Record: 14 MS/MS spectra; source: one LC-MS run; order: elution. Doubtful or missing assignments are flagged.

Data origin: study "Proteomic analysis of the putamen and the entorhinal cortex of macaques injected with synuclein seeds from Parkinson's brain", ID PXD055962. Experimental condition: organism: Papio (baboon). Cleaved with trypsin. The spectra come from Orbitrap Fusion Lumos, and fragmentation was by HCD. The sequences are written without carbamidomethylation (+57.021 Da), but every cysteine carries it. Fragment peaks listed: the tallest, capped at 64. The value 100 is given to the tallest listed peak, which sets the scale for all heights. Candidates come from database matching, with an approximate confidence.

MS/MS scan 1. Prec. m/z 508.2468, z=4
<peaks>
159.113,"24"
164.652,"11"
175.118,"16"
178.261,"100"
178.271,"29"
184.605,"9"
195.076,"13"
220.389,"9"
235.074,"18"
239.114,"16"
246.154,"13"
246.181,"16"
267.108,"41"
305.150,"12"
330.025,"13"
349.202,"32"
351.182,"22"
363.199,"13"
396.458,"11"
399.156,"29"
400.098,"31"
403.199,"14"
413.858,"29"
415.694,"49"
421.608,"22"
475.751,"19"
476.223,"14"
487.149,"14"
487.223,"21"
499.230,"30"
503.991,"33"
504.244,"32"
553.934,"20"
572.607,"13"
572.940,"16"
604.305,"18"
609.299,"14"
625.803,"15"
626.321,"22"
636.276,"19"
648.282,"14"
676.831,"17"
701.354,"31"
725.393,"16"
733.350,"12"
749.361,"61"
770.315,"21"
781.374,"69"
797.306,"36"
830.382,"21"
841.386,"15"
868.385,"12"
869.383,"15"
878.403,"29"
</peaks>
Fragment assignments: y1 +R 175.118; y2 +A 246.154; y6 604.305; y7 +P 701.354; y7(2+) 351.182; y16(2+) 781.374; y18(3+) +GP 572.607; b15(3+) 476.223; precursor-NH3(4+) 503.991; precursor-NH3(4+)+i 504.244; y18(3+)+i 572.940
Sequence: KADGPPGPHDGGDKPSAAEAR
Assignment confidence: 0.90

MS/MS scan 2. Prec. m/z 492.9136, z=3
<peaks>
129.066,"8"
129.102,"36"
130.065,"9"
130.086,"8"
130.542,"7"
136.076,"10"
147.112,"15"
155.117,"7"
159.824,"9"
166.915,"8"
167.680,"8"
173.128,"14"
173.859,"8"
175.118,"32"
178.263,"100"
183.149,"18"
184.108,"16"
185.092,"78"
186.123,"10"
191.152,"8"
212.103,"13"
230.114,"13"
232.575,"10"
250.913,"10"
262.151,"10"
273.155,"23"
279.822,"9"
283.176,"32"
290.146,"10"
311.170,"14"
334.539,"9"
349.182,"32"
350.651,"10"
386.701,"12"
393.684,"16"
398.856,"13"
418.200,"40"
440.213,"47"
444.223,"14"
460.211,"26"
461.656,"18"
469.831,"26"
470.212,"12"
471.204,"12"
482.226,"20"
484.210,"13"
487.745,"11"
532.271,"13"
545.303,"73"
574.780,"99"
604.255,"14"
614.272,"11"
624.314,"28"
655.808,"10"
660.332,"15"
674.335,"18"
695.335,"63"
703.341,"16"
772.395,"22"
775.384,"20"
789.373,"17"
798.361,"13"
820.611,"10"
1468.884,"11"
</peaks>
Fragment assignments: y1 +R 175.118; y2 +S 262.151; y3 +S 349.182; y5 +PV 545.303; y5(2+) 273.155; y6 +D 660.332; y7 +E 789.373; y9(2+) +GK 487.745; y11(2+) +SS 574.780; y12(2+) +V 624.314; y14(2+) +GT 703.341; b2 +AG 129.066; b3 +T 230.114; b3-H2O 212.103; b4-H2O 311.170
Sequence: AGTVSSGKEDPVSSR
Assignment confidence: 0.99

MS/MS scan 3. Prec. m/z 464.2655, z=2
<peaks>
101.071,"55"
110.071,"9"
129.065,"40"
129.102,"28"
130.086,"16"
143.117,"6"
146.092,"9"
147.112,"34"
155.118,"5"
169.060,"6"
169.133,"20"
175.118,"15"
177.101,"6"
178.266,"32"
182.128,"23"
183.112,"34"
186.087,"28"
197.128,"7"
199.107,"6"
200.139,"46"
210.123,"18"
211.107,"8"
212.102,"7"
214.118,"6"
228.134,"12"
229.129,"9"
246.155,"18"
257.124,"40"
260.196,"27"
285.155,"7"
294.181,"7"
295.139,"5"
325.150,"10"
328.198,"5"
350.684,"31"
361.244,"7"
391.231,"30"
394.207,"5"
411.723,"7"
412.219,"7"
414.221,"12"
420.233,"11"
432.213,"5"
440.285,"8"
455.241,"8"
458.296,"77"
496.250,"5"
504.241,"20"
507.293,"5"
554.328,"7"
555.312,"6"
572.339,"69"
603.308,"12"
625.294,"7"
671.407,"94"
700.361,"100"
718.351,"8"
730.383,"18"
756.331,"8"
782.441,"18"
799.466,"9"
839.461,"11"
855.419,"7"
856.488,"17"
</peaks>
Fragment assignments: y1 +K 147.112; y2 +I 260.196; y3 +T 361.244; y4 +P 458.296; y5 +N 572.339; y6 +V 671.407; y7 +Q 799.466; y8 +G 856.488; b2 +AG 129.065; b3 +Q 257.124; y1-H2O 129.102; y1-NH3 130.086; y4-H2O 440.285; y5-H2O 554.328; y5-NH3 555.312; y7-NH3 782.441; y7-H2O(2+) 391.231; y8-NH3 839.461; y8-NH3(2+) 420.233; a2 101.071; a3 229.129; int. GQ 186.087; int. PT 199.107; int. QV-CO 200.139; int. NP 212.102; int. VN 214.118; int. QV 228.134; int. GQV 285.155; int. VNPT 412.219
Sequence: AGQVNPTIK
Assignment confidence: 0.99

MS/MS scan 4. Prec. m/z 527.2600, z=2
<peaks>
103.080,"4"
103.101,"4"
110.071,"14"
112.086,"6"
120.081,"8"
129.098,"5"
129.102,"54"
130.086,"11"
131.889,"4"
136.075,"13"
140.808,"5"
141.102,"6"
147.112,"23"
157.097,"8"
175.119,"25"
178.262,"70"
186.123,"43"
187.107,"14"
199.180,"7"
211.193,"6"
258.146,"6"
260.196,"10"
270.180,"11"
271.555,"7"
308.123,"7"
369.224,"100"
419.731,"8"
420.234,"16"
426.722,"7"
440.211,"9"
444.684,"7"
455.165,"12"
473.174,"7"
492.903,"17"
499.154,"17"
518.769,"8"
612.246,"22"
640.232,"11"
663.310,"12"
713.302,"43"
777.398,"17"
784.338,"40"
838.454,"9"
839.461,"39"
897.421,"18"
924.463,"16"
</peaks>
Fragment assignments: y1 +R 175.119; y4 +CYN 612.246; y5 +T 713.302; y6 +A 784.338; y7 +L 897.421; b2 +GV 157.097; b3 +L 270.180; y7-H2O(2+) 440.211; a2 129.102; imm(R-NH3) 112.086; imm(Y) 136.075
Sequence: GVLATCYNR
Assignment confidence: 0.99

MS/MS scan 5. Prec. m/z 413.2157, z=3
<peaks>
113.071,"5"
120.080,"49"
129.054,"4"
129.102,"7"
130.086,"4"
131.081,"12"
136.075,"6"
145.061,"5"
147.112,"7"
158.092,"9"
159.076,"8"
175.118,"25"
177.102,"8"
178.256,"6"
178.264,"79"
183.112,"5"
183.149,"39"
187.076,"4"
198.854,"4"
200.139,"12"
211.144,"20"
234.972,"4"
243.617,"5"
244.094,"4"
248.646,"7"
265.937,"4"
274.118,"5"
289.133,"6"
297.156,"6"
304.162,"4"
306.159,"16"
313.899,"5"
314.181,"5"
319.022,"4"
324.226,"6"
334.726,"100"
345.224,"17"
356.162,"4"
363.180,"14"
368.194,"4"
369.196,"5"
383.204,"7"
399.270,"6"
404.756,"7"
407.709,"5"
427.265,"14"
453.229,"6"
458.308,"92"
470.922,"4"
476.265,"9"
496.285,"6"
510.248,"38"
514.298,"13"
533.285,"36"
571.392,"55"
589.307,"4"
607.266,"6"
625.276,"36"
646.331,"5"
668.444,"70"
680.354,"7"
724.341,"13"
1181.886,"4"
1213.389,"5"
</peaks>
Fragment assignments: y1 +R 175.118; y2 +M 306.159; y3 +F 453.229; y4 +G 510.248; y5 +D 625.276; y6 +V 724.341; b3 +KGQ 314.181; b4 +I 427.265; b5 +S 514.298; y1-NH3 158.092; y2-NH3 289.133; y5-H2O 607.266; b3-NH3 297.156; b5-H2O 496.285; b5-H2O(2+) 248.646; a4 399.270; imm(F) 120.080
Sequence: KGQISVDGFMR
Assignment confidence: 0.99

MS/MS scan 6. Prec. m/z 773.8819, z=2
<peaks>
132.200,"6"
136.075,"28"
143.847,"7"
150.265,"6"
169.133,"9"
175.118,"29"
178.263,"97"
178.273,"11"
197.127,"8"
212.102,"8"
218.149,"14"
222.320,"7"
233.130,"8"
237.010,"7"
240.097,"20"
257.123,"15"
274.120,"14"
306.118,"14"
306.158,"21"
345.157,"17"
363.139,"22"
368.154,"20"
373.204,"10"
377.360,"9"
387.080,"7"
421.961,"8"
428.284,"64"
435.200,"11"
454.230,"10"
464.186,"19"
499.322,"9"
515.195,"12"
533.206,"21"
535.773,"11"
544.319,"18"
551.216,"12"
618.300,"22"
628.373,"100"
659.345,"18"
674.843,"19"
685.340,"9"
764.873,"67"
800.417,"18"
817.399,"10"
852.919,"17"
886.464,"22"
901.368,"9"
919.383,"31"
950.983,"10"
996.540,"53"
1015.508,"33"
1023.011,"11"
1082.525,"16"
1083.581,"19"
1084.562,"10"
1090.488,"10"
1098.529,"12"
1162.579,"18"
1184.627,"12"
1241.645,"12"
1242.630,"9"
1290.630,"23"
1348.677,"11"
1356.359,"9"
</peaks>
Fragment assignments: y1 +R 175.118; y6 628.373; y8 +GD 800.417; y10 +PV 996.540; y11 +S 1083.581; y12 +T 1184.627; y13 +G 1241.645; b3 +[Gln->pyro-Glu]-QGH 306.118; b4 +G 363.139; b5 +T 464.186; b6 +S 551.216; b10 919.383; b6-H2O 533.206; b10-H2O 901.368; precursor-H2O(2+) 764.873
Sequence: [Gln->pyro-Glu]-QGHGTSPVGDPGSLVR
Assignment confidence: 0.90

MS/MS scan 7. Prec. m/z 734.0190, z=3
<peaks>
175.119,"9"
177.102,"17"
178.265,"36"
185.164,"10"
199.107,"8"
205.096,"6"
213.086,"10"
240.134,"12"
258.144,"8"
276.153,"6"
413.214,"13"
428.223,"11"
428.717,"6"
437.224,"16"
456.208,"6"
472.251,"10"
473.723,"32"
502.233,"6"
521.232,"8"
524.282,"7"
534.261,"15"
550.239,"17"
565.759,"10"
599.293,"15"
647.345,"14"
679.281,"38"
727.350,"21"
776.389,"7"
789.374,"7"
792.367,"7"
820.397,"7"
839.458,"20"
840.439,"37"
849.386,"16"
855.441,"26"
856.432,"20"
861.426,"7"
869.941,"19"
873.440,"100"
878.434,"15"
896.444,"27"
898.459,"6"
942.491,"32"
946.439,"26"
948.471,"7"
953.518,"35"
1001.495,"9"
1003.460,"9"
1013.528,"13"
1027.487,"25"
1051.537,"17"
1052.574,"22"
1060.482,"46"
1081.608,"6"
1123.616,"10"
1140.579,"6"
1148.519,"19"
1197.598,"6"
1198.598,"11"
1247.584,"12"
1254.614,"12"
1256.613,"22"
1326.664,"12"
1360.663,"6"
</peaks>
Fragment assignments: y1 +R 175.119; y4 +SQC 550.239; y5 +E 679.281; y6 +I 792.367; y7 +G 849.386; y8 +P 946.439; y8(2+) 473.723; y9 +G 1003.460; y9(2+) 502.233; y10 +G 1060.482; b5 524.282; b9 896.444; b10 +M 1027.487; b11 +L 1140.579; b12 +G 1197.598; b13 +G 1254.614; b9-H2O 878.434
Sequence: TAIHTAATEMLGGPGIESQCR
Assignment confidence: 0.99
Another precursor seems to contribute: VGVKPVGSDPDFQPELSGAGSR (3+, m/z 733.71): y6 534.261; y7 647.345; y8 776.389; b9 839.458; y9 873.440; y10 1001.495; b11 1051.537; b13 1326.664

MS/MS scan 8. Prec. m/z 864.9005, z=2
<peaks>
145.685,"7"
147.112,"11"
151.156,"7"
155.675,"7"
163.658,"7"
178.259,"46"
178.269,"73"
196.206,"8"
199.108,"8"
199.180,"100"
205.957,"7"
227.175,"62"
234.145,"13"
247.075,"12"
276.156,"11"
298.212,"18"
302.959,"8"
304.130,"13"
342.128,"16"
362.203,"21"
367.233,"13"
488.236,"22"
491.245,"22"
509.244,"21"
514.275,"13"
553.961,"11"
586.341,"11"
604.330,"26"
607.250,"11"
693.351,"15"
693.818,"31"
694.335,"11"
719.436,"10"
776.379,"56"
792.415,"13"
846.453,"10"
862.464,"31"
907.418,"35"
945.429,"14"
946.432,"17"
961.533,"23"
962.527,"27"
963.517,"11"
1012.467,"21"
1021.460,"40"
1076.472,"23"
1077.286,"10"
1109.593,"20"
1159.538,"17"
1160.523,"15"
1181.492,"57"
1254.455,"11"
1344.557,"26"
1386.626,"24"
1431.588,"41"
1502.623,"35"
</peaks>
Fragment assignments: y1 +K 147.112; y2 +S 234.145; y4 +GA 362.203; y5 +E 491.245; y6 +I 604.330; y8 +GD 776.379; y9 +M 907.418; y10 +N 1021.460; y11 +C 1181.492; y12 +Y 1344.557; y13 +S 1431.588; y14 +A 1502.623; b2 +LI 227.175; b3 +A 298.212; b4-H2O 367.233; a2 199.180
Sequence: LIASYCNMGDIEGASK
Assignment confidence: 0.99

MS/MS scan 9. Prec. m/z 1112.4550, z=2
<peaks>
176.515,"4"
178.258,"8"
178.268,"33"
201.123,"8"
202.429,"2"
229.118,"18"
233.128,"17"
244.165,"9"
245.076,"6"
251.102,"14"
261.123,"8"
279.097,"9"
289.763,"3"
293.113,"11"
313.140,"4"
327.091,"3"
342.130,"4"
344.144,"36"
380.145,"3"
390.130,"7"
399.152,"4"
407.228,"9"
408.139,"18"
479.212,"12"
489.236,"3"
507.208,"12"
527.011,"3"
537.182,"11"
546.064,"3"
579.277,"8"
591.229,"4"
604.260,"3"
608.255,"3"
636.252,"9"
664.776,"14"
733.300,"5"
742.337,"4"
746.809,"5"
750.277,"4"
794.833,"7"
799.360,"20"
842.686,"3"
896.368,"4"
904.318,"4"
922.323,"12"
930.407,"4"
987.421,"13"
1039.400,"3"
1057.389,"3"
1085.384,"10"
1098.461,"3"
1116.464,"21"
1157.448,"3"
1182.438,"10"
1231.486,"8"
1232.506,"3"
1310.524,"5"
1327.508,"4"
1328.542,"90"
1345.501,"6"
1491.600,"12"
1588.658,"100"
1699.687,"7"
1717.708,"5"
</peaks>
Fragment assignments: y2 +PK 244.165; y3 +Y 407.228; y5 +GD 579.277; y6 +Y 742.337; y7 +G 799.360; y8 +M 930.407; y9 +G 987.421; y10 +E 1116.464; y11 +D 1231.486; y12 +P 1328.542; y12(2+) 664.776; y13 +Y 1491.600; y14 +P 1588.658; y14(2+) 794.833; y15 +E 1717.708; b2 +VE 229.118; b3 +D 344.144; b4 +Y 507.208; b5 +E 636.252; b6 +P 733.300; b7 +Y 896.368; y10-H2O 1098.461; y12-H2O 1310.524; y15-H2O 1699.687; a2 201.123; a4 479.212; a5 608.255; int. PY-CO 233.128; int. ED 245.076; int. DY-CO 251.102; int. PY 261.123; int. DY 279.097; int. YE 293.113; int. PDE 342.130; int. EDY-H2O 390.130; int. PDEG 399.152; int. EDY 408.139; int. EDYE 537.182
Sequence: VEDYEPYPDEGMGYGDYPK
Assignment confidence: 0.99

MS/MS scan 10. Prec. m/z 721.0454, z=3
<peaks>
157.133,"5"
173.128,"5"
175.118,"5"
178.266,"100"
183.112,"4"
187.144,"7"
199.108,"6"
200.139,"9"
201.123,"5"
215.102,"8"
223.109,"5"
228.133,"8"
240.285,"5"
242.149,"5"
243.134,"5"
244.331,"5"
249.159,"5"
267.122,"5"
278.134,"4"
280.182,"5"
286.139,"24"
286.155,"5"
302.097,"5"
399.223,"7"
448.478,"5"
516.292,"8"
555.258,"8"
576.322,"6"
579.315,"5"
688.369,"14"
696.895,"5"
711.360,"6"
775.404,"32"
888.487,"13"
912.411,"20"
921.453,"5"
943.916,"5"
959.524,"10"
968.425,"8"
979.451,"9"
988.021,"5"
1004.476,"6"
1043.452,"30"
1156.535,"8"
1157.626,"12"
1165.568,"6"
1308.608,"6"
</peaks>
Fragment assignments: y1 +R 175.118; y6 688.369; y7 +S 775.404; y8 +I 888.487; y9 +A 959.524; y11 +PT 1157.626; y11(2+) 579.315; b2 +NL 228.133; a2 200.139
Sequence: NLGSTALSPYPTAISGLQSQR
Assignment confidence: 0.90

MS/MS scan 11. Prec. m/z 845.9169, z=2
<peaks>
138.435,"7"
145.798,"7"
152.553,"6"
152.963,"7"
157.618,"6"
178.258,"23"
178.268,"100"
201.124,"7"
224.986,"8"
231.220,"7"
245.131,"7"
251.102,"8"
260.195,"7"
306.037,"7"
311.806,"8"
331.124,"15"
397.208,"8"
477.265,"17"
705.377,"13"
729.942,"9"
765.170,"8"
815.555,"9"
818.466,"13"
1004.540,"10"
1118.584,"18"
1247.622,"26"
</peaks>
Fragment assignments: y5 477.265; y7 +DI 705.377; y8 +L 818.466; y9 +W 1004.540; y10 +N 1118.584; y11 +E 1247.622; b3 +SEN 331.124
Sequence: SENLENWLDISSGVK
Assignment confidence: 0.99

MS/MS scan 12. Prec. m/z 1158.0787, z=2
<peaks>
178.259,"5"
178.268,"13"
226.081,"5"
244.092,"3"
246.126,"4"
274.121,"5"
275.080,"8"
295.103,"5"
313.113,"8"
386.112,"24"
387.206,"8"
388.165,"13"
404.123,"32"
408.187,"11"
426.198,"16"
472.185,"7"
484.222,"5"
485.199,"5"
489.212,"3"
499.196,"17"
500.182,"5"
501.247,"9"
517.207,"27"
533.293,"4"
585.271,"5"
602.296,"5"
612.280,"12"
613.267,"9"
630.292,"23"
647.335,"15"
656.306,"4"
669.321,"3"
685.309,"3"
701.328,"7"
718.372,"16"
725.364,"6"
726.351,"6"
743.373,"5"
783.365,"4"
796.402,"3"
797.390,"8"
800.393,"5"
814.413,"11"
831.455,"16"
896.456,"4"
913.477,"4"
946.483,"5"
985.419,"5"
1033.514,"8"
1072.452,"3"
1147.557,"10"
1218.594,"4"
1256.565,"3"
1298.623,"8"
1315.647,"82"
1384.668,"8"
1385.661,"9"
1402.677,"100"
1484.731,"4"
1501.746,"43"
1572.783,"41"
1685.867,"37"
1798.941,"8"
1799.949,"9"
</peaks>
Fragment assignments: y5 533.293; y6 +N 647.335; y7 +A 718.372; y8 +L 831.455; y9 +D 946.483; y10 +S 1033.514; y11 +N 1147.557; y12 +A 1218.594; y13 +P 1315.647; y14 +S 1402.677; y15 +V 1501.746; y16 +A 1572.783; y17 +L 1685.867; y18 +I 1798.941; b2 +EN 244.092; b3 +C 404.123; b4 +L 517.207; b5 +I 630.292; b6 +L 743.373; b7 +A 814.413; b8 +V 913.477; y13-NH3 1298.623; y14-H2O 1384.668; y14-NH3 1385.661; b2-H2O 226.081; b3-H2O 386.112; b4-H2O 499.196; b4-NH3 500.182; b5-H2O 612.280; b5-NH3 613.267; b6-H2O 725.364; b6-NH3 726.351; b7-H2O 796.402; b7-NH3 797.390; b8-NH3 896.456; a4 489.212; a5 602.296; int. CL-CO 246.126; int. CL 274.121; int. NC 275.080; int. CLI 387.206; int. NCL 388.165; int. PANSD 485.199; int. NCLI 501.247; y18+i 1799.949
Sequence: ENCLILAVSPANSDLANSDALK
Assignment confidence: 0.99

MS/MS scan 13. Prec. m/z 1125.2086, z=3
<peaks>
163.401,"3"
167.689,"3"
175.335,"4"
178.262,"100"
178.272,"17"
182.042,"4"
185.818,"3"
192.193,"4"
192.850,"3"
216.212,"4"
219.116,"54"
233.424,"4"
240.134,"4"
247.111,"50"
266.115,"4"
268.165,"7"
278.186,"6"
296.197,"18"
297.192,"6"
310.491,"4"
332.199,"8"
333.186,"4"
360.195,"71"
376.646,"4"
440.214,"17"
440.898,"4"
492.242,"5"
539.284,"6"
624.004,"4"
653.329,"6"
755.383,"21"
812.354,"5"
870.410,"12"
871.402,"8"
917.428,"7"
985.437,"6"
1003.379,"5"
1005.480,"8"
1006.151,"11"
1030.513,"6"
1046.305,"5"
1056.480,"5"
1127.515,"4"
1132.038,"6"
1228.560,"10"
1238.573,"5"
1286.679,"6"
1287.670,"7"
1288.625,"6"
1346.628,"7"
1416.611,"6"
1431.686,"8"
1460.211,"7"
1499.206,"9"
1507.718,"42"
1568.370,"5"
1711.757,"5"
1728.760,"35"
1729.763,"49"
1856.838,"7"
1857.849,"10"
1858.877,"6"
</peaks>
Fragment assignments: y3 +GTR 333.186; y6 +FFQ 755.383; y7 +D 870.410; y8 +D 985.437; y9 +A 1056.480; y10 +A 1127.515; y11 +T 1228.560; y13 +GM 1416.611; y16 +PSQ 1728.760; y22(2+) 1238.573; y28(2+) 1507.718; y28(3+) 1005.480; b2 +M[Oxidation]V 247.111; b3 +I 360.195; y28-NH3(2+) 1499.206; b3-CH4SO 296.197; a2 219.116; a3 332.199; int. IPG 268.165; int. PGGID 440.214; int. NTYL 492.242; int. PGGIDV 539.284; y16+i 1729.763
Sequence: M[Oxidation]VIPGGIDVNTYLQKPSQGMTAADDFFQGTR
Assignment confidence: 0.90

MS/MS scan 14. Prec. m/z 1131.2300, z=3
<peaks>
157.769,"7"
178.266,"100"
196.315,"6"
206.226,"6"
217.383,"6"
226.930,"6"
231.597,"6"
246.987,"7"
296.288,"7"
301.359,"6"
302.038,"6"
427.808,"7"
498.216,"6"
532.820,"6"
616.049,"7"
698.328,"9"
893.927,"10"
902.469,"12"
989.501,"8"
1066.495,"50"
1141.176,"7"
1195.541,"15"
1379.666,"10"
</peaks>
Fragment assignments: y3 +YCR 498.216; y5 +SI 698.328; y9 1066.495; y10 +E 1195.541; y12 +AL 1379.666; b9 902.469; b10 +S 989.501
Sequence: QAAYQAGLVSPENSEQLIIALEPEAASIYCR
Assignment confidence: 0.60